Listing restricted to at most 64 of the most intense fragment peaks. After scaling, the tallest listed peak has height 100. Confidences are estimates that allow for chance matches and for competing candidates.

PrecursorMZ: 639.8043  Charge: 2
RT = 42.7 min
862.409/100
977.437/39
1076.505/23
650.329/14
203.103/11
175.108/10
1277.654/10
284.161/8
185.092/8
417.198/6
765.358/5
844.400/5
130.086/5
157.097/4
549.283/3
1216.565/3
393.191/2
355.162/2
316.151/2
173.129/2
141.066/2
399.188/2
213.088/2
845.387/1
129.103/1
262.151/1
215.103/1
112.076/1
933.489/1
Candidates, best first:
#1 TTVDPDTGVMSR 0.99
Modifications: none
Chemical formula: C51H87N15O21S
Monoisotopic mass: 1277.5922 Da
Precursor mass error: +1.5 ppm
Share of listed intensity explained: 91%
Protein match: Mitochondrial amidoxime-reducing component 1 (MTARC1, Q5VT66)
Explained peaks: 129.103 internal-GV-CO | 157.097 internal-GV | 175.108 a2 | 185.092 b2-H2O | 203.103 b2 | 213.088 internal-DP | 215.103 internal-VD | 262.151 y2 | 284.161 b3-H2O | 316.151 internal-TVD | 393.191 y3 | 399.188 b4-H2O | 417.198 b4 | 549.283 y5 | 650.329 y6 | 765.358 y7 | 844.400 y8-H2O | 845.387 y8-NH3 | 862.409 y8 | 977.437 y9 | 1076.505 y10

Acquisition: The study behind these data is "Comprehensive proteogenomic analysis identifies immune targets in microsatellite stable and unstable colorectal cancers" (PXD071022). Sample origin: Homo sapiens. Sample conditions: material: primary tumor tissue (colon); clinical group: colorectal adenocarcinoma; extract: HLA class I peptides (W6/32 immunoprecipitation). Digestion enzyme: none used. Instrument | Orbitrap Ascend.